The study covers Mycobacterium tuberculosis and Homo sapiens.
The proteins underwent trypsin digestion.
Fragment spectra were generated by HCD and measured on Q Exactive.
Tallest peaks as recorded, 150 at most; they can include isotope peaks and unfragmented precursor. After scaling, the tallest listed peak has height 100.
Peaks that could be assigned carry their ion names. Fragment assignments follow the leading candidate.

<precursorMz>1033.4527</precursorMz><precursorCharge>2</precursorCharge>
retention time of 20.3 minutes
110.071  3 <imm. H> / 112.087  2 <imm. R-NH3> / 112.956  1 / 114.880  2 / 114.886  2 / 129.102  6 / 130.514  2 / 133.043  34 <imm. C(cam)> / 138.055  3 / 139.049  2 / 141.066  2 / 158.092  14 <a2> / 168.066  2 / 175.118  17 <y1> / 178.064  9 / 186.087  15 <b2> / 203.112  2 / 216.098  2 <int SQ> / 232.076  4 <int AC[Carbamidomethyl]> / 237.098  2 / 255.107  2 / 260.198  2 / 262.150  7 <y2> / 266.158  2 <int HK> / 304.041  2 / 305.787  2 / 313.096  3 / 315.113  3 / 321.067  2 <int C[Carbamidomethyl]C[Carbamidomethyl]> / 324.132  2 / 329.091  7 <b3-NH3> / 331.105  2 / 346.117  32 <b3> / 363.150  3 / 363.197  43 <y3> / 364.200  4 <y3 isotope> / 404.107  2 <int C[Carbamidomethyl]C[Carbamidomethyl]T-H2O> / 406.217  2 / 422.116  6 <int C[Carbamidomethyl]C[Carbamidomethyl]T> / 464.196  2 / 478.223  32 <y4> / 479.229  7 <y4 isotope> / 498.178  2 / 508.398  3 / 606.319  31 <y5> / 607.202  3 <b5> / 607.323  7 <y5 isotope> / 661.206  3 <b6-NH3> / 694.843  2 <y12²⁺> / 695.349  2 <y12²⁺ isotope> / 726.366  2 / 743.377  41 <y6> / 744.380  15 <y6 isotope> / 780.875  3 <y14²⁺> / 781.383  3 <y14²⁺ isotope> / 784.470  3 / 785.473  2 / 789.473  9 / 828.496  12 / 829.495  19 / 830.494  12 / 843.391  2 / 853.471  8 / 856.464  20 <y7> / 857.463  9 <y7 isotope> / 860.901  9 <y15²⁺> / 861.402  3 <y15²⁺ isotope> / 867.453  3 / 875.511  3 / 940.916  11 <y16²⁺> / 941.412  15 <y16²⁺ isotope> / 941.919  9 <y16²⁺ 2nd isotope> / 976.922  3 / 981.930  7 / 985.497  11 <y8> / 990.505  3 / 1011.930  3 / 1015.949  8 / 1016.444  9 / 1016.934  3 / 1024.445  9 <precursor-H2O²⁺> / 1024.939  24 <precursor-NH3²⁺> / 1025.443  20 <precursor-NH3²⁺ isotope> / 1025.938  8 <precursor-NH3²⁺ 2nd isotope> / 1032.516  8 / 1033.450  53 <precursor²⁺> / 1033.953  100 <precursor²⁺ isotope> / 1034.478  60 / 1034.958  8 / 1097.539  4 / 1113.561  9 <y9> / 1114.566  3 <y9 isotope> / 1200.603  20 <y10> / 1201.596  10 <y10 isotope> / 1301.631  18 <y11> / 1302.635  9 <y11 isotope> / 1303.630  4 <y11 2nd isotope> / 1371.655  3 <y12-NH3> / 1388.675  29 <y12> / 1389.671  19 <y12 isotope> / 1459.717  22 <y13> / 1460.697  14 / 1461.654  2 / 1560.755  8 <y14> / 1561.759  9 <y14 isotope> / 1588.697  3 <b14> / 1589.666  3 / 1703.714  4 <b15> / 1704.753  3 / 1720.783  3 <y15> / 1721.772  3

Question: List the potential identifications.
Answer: NAC[Carbamidomethyl]C[Carbamidomethyl]TASTSQELHKDTSR
Probability correct: 0.99
Runners-up: n/a

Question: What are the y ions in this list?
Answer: y1, y2, y3, y4, y5, y6, y7, y8, y9, y10, y11, y12, y13, y14, y15 and y16.